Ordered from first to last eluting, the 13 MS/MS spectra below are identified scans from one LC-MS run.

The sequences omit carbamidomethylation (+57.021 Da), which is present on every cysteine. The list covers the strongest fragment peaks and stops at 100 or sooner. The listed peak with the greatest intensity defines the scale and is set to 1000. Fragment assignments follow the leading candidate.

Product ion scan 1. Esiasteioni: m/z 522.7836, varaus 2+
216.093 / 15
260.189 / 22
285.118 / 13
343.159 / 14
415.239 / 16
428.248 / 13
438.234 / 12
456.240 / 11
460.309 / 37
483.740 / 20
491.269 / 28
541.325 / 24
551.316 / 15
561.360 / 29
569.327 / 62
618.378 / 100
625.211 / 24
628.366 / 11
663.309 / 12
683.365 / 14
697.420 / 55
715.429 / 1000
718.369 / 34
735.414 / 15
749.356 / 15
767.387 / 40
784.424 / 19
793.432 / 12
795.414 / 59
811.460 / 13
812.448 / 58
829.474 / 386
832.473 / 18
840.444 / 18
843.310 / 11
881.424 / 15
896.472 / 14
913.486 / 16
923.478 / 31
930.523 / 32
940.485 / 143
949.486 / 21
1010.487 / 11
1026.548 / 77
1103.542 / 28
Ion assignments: {"y4": 460.309, "y5 +T": 561.360, "y6 +G": 618.378, "y7 +P": 715.429, "y8 +N": 829.474, "y8^2": 415.239, "y9 +T": 930.523, "b2 +NT": 216.093, "y7-18": 697.420, "y8-18": 811.460, "y8-17": 812.448, "y9-17": 913.486, "b9-17": 881.424, "internal PGTS": 343.159, "internal PGTSL": 456.240, "internal PGTSLL": 569.327}
Top hit: NTNPGTSLLK [99%]
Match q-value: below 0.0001; Protein match: 60S ribosomal protein L35a (PDIGIT_LOCUS6383, A0A9W4UCD9); Taxon: Periconia digitata

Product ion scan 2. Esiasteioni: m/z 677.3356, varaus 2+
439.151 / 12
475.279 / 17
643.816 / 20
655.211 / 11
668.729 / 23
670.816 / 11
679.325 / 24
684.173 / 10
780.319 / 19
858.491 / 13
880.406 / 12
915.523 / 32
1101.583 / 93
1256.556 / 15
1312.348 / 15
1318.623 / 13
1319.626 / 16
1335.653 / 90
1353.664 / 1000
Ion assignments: {"y5": 475.279, "y9": 858.491, "y10 +G": 915.523, "y12 +GE": 1101.583, "b4": 439.151, "b8": 780.319, "precursor": 1353.664}
Top hit: DHGEGGNIVGASLK [90%]
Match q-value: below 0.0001; Protein match: Orotate phosphoribosyltransferase (PDIGIT_LOCUS10275, A0A9W4ULP5); Taxon: Periconia digitata

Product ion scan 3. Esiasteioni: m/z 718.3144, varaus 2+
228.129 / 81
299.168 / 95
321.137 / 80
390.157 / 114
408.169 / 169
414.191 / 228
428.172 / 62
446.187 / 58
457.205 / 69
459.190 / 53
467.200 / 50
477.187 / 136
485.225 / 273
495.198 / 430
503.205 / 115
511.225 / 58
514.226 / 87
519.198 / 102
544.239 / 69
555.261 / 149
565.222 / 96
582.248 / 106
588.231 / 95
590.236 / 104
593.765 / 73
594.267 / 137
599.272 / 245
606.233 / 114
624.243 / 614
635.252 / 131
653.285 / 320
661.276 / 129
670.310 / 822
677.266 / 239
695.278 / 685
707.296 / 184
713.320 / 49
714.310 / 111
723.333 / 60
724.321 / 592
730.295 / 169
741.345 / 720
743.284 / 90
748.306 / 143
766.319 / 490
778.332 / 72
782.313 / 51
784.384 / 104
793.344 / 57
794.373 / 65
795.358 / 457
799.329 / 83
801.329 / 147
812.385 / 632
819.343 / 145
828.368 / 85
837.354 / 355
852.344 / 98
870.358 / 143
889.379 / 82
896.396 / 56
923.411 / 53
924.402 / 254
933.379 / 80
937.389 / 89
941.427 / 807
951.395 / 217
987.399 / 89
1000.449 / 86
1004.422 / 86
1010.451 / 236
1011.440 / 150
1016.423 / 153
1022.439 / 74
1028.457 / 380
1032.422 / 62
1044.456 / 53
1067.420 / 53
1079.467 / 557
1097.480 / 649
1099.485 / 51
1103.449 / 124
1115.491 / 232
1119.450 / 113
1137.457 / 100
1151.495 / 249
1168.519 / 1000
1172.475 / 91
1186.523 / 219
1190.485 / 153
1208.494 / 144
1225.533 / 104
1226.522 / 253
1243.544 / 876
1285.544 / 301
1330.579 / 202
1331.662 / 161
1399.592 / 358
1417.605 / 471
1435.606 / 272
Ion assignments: {"y4": 321.137, "y5 +S": 408.169, "y6 +S": 495.198, "y7 +E": 624.243, "y8 +A": 695.278, "y9 +A": 766.319, "y10 +A": 837.354, "y11 +N": 951.395, "y12 +A": 1022.439, "y13 +D": 1137.457, "y14 +A": 1208.494, "b2 +NL": 228.129, "b3 +A": 299.168, "b4 +D": 414.191, "b6 +AN": 599.272, "b7 +A": 670.310, "b8 +A": 741.345, "b9 +A": 812.385, "b10 +E": 941.427, "b11 +S": 1028.457, "b12 +S": 1115.491, "b13 +A": 1186.523, "b14 +G": 1243.544, "b15 +S": 1330.579, "y5-18": 390.157, "y6-18": 477.187, "y7-18": 606.233, "y8-18": 677.266, "y9-18": 748.306, "y10-18": 819.343, "y11-18": 933.379, "y12-18": 1004.422, "y13-18": 1119.450, "y14-18": 1190.485, "b6-17": 582.248, "b7-17": 653.285, "b8-18": 723.333, "b8-17": 724.321, "b9-18": 794.373, "b9-17": 795.358, "b10-18": 923.411, "b10-17": 924.402, "b11-18": 1010.451, "b11-17": 1011.440, "b12-18": 1097.480, "b13-18": 1168.519, "b14-18": 1225.533, "b14-17": 1226.522, "a9": 784.384}
Top hit: NLADANAAAESSAGSS [99%]
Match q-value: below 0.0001; Protein match: Mitochondrial ATP synthase epsilon chain domain-containing protein (PDIGIT_LOCUS4017, A0A9W4U750); Taxon: Periconia digitata

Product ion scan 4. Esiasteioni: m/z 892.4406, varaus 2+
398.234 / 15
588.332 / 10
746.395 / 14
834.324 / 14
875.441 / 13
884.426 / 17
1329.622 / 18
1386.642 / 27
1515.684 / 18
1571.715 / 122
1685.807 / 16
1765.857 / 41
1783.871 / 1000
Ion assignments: {"y5": 588.332, "y7 +SA": 746.395, "y8 +E": 875.441, "y12": 1329.622, "y13 +G": 1386.642, "y15 +GQ": 1571.715, "b4": 398.234, "precursor": 1783.871}
Top hit: VLGQGPQDNESALEQAK [90%]
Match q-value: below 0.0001; Protein match: DNA damage-responsive protein 48 (PDIGIT_LOCUS15059, A0A9W4UU29); Taxon: Periconia digitata

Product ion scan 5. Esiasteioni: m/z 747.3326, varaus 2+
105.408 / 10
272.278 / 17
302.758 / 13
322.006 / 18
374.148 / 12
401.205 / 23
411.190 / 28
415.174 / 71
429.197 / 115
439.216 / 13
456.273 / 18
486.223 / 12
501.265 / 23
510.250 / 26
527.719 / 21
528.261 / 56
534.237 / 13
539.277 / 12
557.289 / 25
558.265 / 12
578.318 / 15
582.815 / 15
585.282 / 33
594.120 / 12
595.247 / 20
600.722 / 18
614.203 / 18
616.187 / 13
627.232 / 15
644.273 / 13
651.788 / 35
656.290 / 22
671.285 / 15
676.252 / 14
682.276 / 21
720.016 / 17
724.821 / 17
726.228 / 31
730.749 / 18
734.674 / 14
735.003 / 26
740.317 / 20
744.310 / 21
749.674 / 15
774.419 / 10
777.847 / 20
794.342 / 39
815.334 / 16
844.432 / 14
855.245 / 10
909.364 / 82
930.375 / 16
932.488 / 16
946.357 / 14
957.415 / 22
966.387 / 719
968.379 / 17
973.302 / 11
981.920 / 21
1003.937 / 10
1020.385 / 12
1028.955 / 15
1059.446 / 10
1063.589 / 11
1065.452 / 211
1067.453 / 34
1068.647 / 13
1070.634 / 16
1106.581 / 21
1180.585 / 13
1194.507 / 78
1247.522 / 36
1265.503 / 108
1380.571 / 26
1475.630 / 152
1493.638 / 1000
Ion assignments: {"y6": 794.342, "y7 +D": 909.364, "y8 +G": 966.387, "y9 +V": 1065.452, "y10 +E": 1194.507, "y12 +DA": 1380.571, "b4": 429.197, "b5 +V": 528.261, "b6 +G": 585.282, "b8 +DD": 815.334, "b9 +D": 930.375, "y11-18": 1247.522, "y12-17^2": 682.276, "b4-18": 411.190, "b5-18": 510.250, "a6": 557.289, "precursor": 1493.638}
Top hit: IDAEVGDDDQNFR [90%]
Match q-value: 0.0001; Protein match: Amino acid permease/ SLC12A domain-containing protein (PDIGIT_LOCUS825, A0A9W4U436); Taxon: Periconia digitata

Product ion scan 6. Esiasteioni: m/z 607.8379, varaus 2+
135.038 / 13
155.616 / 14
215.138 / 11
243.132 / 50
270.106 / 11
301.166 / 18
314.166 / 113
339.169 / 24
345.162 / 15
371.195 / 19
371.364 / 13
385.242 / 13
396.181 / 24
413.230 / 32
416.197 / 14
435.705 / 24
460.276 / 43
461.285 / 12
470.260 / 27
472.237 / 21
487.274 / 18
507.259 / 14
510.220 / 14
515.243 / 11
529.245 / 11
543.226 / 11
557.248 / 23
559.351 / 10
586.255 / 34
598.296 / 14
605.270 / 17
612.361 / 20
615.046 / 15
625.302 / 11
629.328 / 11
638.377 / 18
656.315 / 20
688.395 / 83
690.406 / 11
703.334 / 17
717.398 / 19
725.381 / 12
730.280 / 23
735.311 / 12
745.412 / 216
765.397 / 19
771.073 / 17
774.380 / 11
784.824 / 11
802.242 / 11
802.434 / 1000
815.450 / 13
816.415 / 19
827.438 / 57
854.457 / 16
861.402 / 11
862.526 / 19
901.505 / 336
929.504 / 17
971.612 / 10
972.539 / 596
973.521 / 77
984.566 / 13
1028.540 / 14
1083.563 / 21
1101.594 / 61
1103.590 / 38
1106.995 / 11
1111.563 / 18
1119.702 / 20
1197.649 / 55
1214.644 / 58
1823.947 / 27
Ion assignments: {"y4": 460.276, "y5 +V": 559.351, "y6 +E": 688.395, "y7 +G": 745.412, "y8 +G": 802.434, "y9 +V": 901.505, "y10 +A": 972.539, "y11 +E": 1101.594, "b2 +IE": 243.132, "b3 +A": 314.166, "b4 +V": 413.230, "b5 +G": 470.260, "b7 +GE": 656.315, "b9 +VV": 854.457, "y11-18": 1083.563, "a2": 215.138, "a4": 385.242}
Top hit: IEAVGGEVVVSR [99%]
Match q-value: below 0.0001; Protein match: AP-3 complex subunit delta (PDIGIT_LOCUS14660, A0A9W4XS11); Taxon: Periconia digitata

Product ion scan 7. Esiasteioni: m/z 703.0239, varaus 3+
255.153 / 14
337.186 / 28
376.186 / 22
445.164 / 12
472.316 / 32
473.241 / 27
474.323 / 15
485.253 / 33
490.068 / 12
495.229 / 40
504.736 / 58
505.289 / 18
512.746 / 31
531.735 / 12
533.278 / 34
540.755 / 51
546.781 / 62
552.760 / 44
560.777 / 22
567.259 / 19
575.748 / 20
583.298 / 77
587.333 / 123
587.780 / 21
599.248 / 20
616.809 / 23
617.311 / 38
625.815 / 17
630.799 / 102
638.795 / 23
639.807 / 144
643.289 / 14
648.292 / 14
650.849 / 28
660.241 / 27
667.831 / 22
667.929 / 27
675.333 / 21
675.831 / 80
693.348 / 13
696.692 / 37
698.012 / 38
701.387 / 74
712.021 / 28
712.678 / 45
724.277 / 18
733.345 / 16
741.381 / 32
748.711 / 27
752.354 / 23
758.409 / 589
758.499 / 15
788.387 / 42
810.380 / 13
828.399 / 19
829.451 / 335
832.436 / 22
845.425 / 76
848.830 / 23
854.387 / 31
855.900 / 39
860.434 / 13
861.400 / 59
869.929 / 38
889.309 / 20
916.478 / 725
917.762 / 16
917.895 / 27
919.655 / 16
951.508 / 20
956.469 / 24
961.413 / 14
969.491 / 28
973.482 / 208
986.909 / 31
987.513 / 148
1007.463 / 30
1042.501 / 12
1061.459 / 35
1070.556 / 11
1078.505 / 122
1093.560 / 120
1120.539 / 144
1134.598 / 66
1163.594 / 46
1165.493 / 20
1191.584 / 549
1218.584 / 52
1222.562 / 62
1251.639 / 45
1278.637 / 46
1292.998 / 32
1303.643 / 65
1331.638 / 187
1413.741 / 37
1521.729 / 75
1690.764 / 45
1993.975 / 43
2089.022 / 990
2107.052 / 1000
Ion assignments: {"y4": 472.316, "y6 +ND": 701.387, "y7 +G": 758.409, "y8 +A": 829.451, "y9 +S": 916.478, "y10 +A": 987.513, "y11 +F": 1134.598, "y20": 1993.975, "b5": 533.278, "b9": 845.425, "b10 +Q": 973.482, "b11 +F": 1120.539, "b11^2": 560.777, "b12 +A": 1191.584, "b13 +S": 1278.637, "b13^2": 639.807, "b14^2 +A": 675.333, "y7-17": 741.381, "y10-18": 969.491, "y10-18^2": 485.253, "b9-17": 828.399, "b10-17": 956.469, "b12-17^2": 587.780, "b13-18^2": 630.799, "b14-18": 1331.638, "b16-17^2": 752.354, "a5": 505.289, "a12": 1163.594, "precursor": 2107.052}
Top hit: LPANHPSGAQFASAGNDAIIR [99%]
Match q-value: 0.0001; Protein match: Phospholipase A-2-activating protein (PDIGIT_LOCUS3221, A0A9W4XFV3); Taxon: Periconia digitata

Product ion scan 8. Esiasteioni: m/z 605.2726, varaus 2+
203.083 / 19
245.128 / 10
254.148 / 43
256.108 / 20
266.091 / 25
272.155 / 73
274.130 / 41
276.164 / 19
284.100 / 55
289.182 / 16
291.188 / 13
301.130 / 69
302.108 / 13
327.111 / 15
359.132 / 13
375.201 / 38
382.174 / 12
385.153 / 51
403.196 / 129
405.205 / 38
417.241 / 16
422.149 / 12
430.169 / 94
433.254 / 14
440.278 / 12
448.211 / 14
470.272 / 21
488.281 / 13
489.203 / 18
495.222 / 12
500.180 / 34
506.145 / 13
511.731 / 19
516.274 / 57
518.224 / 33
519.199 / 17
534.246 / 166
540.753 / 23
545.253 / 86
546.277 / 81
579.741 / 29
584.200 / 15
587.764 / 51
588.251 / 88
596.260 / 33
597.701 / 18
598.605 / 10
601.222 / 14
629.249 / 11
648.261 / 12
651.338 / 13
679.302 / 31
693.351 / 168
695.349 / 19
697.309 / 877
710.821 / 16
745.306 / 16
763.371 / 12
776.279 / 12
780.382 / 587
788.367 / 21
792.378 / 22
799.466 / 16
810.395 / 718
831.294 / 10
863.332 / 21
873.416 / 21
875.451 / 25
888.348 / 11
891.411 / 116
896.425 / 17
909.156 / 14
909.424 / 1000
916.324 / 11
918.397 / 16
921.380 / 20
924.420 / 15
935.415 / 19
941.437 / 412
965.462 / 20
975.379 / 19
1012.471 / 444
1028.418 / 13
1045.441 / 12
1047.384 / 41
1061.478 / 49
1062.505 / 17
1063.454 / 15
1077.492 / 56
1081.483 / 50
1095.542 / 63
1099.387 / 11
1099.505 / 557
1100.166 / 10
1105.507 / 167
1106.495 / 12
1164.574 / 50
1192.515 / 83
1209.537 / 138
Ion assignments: {"y3 +AAK": 289.182, "y4 +Q": 417.241, "y5 +E": 546.277, "y6 +F": 693.351, "y7 +S": 780.382, "y8 +E": 909.424, "b2 +NW": 301.130, "b3 +E": 430.169, "b7": 921.380, "b9 +AA": 1063.454, "y3-17": 272.155, "y7-17": 763.371, "y7-17^2": 382.174, "y8-18": 891.411, "y9-18": 1077.492, "b2-17": 284.100, "b4-17": 500.180, "b6-17": 776.279, "b8-17": 975.379, "b9-18": 1045.441, "precursor-18^2": 596.260, "precursor": 1209.537}
Top hit: NWESFEQAAK [99%]
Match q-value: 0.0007; Protein match: Fatty acid synthase subunit beta (PDIGIT_LOCUS13349, A0A9W4UNV6); Taxon: Periconia digitata

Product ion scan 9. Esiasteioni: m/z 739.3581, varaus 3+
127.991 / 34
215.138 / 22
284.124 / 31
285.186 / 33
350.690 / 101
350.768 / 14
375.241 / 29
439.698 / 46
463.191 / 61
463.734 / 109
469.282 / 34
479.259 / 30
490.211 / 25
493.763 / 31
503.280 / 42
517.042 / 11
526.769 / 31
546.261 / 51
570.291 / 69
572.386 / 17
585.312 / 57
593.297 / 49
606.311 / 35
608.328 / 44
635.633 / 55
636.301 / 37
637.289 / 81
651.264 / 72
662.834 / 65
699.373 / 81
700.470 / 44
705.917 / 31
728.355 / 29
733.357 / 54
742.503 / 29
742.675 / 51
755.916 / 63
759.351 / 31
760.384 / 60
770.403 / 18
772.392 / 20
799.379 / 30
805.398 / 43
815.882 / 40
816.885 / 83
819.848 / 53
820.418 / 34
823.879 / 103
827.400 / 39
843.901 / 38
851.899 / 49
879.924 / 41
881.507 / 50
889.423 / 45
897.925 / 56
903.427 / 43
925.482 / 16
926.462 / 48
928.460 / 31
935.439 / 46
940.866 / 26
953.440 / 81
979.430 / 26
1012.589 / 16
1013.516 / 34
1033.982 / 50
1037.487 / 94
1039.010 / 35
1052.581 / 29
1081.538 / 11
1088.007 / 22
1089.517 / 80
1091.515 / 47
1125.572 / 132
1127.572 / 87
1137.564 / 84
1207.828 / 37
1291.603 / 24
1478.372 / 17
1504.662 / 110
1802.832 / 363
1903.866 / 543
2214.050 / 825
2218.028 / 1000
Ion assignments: {"y6": 699.373, "y8 +PE": 925.482, "y10 +PD": 1137.564, "y15^2": 815.882, "y17 +TA": 1802.832, "y18 +T": 1903.866, "y20^2 +GI": 1037.487, "b9": 820.418, "b14": 1291.603, "b16^2 +PE": 759.351, "b18^2 +QL": 879.924, "b19^2 +P": 928.460, "b14-18^2": 637.289, "precursor-18^3": 733.357, "internal APD": 284.124}
Top hit: AAGITTAPHGMAPDPEQLPADR [90%]
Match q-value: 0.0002; Protein match: Uncharacterized protein (PDIGIT_LOCUS14727, A0A9W4UT20); Taxon: Periconia digitata

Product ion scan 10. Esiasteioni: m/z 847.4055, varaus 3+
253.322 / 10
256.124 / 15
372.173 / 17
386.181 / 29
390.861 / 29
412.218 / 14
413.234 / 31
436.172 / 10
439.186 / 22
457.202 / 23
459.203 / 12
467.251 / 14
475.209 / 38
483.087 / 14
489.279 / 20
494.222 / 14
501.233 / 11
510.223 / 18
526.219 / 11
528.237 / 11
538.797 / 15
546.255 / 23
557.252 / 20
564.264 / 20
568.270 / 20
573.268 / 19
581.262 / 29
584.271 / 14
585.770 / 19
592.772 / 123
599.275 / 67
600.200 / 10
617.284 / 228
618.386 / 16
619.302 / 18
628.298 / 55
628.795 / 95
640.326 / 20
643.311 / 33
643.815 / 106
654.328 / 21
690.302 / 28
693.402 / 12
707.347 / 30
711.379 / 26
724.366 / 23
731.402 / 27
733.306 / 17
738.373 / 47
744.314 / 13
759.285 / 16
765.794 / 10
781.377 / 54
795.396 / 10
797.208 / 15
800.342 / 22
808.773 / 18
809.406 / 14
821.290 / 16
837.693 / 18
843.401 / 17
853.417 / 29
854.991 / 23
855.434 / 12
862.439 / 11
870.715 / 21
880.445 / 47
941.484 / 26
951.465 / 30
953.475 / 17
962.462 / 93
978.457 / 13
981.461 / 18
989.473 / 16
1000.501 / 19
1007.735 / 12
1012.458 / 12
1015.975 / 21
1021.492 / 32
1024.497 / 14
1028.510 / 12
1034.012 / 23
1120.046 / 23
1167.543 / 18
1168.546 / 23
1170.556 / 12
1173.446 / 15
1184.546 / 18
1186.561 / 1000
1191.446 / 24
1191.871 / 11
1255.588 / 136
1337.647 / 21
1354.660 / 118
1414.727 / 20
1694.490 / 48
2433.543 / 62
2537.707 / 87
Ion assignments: {"y6": 731.402, "y10": 1186.561, "y11^2 +V": 643.311, "y13^2 +GA": 707.347, "y18^2": 962.462, "b6": 475.209, "b7 +A": 546.255, "b8 +A": 617.284, "b11 +PVQ": 941.484, "b14 +DAG": 1184.546, "b15 +A": 1255.588, "b16 +V": 1354.660, "y10-18": 1168.546, "y18-18^2": 953.475, "y19-17^2": 989.473, "y20-18^2": 1024.497, "b6-18": 457.202, "b7-18": 528.237, "b8-18": 599.275, "b10-18": 795.396, "b14-17": 1167.543, "b16-17": 1337.647, "internal PVQDAG": 568.270}
Top hit: SGSATAAAPVQDAGAVPDDQLNTDLR [90%]
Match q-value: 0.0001; Protein match: Plasma membrane ATPase (PDIGIT_LOCUS4221, A0A9W4U9B9); Taxon: Periconia digitata

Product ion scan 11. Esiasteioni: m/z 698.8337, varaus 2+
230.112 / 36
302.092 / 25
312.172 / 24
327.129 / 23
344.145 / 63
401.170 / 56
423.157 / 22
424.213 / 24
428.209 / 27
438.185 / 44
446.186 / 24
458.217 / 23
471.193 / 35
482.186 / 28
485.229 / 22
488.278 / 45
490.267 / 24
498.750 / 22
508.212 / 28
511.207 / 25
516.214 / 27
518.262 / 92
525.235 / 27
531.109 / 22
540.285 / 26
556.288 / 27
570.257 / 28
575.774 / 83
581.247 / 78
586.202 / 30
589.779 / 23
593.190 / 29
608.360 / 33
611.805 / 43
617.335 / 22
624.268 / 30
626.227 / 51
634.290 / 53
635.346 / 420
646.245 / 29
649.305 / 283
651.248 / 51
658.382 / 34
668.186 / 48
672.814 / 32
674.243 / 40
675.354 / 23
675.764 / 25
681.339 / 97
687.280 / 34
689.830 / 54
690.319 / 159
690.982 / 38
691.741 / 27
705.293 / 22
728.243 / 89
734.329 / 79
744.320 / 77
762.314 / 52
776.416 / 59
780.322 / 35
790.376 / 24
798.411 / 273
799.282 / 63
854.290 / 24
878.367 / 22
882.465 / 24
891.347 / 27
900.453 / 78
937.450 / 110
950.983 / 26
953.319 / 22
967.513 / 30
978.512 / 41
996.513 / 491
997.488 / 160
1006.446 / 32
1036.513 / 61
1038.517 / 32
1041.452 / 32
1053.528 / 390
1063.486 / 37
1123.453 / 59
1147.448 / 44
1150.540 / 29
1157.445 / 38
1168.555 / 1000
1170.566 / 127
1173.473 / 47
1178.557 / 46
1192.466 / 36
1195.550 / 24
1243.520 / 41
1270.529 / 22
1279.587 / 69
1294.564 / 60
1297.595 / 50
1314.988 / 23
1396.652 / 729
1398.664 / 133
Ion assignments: {"y4": 488.278, "y5 +F": 635.346, "y6 +Y": 798.411, "y8 +PT": 996.513, "y8^2": 498.750, "y9 +G": 1053.528, "y10 +D": 1168.555, "y11 +E": 1297.595, "y11^2": 649.305, "b3 +VED": 344.145, "b4 +G": 401.170, "b7 +PTY": 762.314, "y5-18": 617.335, "y8-18": 978.512, "y9-17": 1036.513, "y9-18^2": 518.262, "y10-18": 1150.540, "y10-18^2": 575.774, "y11-18": 1279.587, "b6-18": 581.247, "b7-18": 744.320, "a7": 734.329, "precursor-18^2": 689.830, "precursor-17^2": 690.319, "internal YFDV": 525.235}
Top hit: VEDGPTYFDVVR [99%]
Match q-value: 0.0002; Protein match: Cytochrome c oxidase assembly protein COX20, mitochondrial (PDIGIT_LOCUS12041, A0A9W4UMW6); Taxon: Periconia digitata

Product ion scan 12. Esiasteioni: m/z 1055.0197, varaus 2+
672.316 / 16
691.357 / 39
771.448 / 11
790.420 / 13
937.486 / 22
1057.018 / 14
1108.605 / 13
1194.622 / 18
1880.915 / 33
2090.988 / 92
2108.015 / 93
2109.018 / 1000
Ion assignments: {"y7": 691.357, "y8 +V": 790.420, "y9 +F": 937.486, "y12 +SGL": 1194.622, "y18": 1880.915, "b6": 672.316, "precursor": 2109.018}
Top hit: VESVEQNESGLFVAIDSTGK [90%]
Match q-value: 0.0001; Protein match: FAD/NAD(P)-binding domain-containing protein (PDIGIT_LOCUS10128, A0A9W4UIY3); Taxon: Periconia digitata

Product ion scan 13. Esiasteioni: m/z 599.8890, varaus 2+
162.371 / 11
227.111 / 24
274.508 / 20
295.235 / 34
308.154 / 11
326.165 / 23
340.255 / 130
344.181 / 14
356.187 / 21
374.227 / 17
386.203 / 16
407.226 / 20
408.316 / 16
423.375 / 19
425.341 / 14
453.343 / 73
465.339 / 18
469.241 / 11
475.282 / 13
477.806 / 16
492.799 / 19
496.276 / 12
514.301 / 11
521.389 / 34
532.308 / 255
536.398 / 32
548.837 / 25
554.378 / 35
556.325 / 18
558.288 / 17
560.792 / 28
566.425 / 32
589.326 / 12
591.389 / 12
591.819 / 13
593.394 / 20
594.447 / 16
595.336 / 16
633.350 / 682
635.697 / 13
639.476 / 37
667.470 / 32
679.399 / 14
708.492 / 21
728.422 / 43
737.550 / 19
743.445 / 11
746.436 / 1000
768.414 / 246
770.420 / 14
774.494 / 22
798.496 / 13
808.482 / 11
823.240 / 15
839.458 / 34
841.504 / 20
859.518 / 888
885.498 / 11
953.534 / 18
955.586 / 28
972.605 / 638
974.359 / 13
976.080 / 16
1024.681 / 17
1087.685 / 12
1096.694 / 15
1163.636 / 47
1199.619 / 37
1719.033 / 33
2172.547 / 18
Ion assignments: {"y5": 475.282, "y6 +G": 532.308, "y7 +T": 633.350, "y8 +L": 746.436, "y9 +L": 859.518, "y10 +L": 972.605, "b3 +LLL": 340.255, "b4 +L": 453.343, "b5 +L": 566.425, "b6 +T": 667.470, "y6-18": 514.301, "y8-18": 728.422, "y9-18": 841.504, "y10-17": 955.586, "y10-18^2": 477.806, "a6": 639.476}
Top hit: LLLLLTGGTGIK [99%]
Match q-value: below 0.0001; Protein match: Dienelactone hydrolase domain-containing protein (PDIGIT_LOCUS8249, A0A9W4UHM5); Taxon: Periconia digitata

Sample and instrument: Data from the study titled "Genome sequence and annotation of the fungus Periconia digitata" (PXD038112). Sample from Periconia digitata. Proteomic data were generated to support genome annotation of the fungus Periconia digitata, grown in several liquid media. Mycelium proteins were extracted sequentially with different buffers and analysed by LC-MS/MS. Conditions of this sample: strain: Y3 (CNCM I-4278); material: mycelium. Protein digestion was performed with trypsin. Acquisition was done on timsTOF Pro.